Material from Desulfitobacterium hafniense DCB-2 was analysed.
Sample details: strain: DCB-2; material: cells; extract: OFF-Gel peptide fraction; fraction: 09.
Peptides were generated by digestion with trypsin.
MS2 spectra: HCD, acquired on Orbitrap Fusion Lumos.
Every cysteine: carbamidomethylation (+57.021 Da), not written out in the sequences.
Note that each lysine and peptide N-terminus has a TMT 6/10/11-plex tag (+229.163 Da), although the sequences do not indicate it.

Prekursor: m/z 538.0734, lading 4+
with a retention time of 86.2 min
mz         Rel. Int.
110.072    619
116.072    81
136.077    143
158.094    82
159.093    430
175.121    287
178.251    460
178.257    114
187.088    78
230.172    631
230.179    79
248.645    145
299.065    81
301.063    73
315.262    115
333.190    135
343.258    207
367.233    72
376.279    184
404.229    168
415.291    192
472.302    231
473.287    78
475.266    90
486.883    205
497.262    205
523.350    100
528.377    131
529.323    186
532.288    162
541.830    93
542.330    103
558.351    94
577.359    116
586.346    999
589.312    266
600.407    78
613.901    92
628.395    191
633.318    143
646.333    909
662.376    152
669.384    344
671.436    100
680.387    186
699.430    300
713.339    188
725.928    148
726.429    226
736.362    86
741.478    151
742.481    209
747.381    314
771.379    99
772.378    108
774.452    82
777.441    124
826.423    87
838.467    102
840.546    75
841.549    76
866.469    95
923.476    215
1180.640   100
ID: IENILGKPLTDNHAR
Certainty: confident, 99%
Mods: only the fixed ones; Formula: C89[13C]8H163N25[15N]2O27; Precursor mass error: +10.4 ppm; Matched intensity: 43%; Bond coverage: 10 of 14; Protein's organism: Desulfitobacterium hafniense; Stretches of unproven order: G6-K7, T10-D11, N12-A14
Peak labels:
110.072	imm H
158.094	y1-NH3
175.121	y1
230.172	tag ion
315.262	a1
343.258	b1
472.302	b2
497.262	y4
528.377	int. LGK
558.351	a3
586.346	b3
613.901	b7^2+
669.384	y10^2+
671.436	a4
699.430	b4
713.339	y6
725.928	y11^2+
726.429	y11^2+ M+1
826.423	y7
923.476	y8
Likely co-fragmented peptide: DALVLVHCAVGAR, 3+, precursor 537.31. Ions: y5 473.287, b3 529.323, b4 628.395, y6 633.318, b5 741.478, b6 840.546